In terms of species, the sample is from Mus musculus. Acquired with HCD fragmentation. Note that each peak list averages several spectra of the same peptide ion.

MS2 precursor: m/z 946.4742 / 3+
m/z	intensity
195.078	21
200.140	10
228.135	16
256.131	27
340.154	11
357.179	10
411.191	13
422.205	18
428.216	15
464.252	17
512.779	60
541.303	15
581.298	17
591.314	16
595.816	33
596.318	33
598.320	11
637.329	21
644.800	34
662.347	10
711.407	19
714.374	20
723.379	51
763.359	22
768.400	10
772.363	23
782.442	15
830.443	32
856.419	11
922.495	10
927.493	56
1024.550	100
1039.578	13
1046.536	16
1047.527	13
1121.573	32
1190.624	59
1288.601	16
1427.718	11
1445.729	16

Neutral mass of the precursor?
From (m/z − 1.00728) × 3 we get 2836.401 Da.

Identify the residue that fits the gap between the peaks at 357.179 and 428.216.
The residue matching the gap of 71.037 is alanine (A), residue mass 71.037.

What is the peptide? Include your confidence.
QVEALGLATGVSPAPGTPS(+79.97)PPPAATVTDR (0.99)

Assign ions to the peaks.
1024.550: y10+, 512.779: y10++, 1190.624: y12-H3PO4+, 927.493: y9+, 723.379: y15-H3PO4++, 644.800: y12++, 596.318: y12-H3PO4++ isotope, 595.816: y12-H3PO4++, 830.443: y8+, 256.131: int SPA, 772.363: y15++, 763.359: y15-H2O++, 711.407: b7+, 581.298: b6-NH3+, 464.252: y9++, 591.314: y5+, 1445.729: y15-H3PO4+, 228.135: b2+, 1288.601: y12+, 428.216: b4+, 782.442: b8+, 541.303: b5+, 1039.578: b11+, 411.191: b4-NH3+, 598.320: b6+, 340.154: b3-NH3+, 856.419: y17++, 200.140: a2+, 357.179: b3+, 662.347: y6+, 922.495: b10-H2O+

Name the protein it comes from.
Smoothelin-like protein 2 (Smtnl2, Q8CI12), residues 80 to 108.

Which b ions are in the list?
b2, b3, b4, b5, b6, b7, b8 and b11.

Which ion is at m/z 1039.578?
m/z 1039.578 represents b11+, namely the first 11 residues (QVEALGLATGV), charge 1+.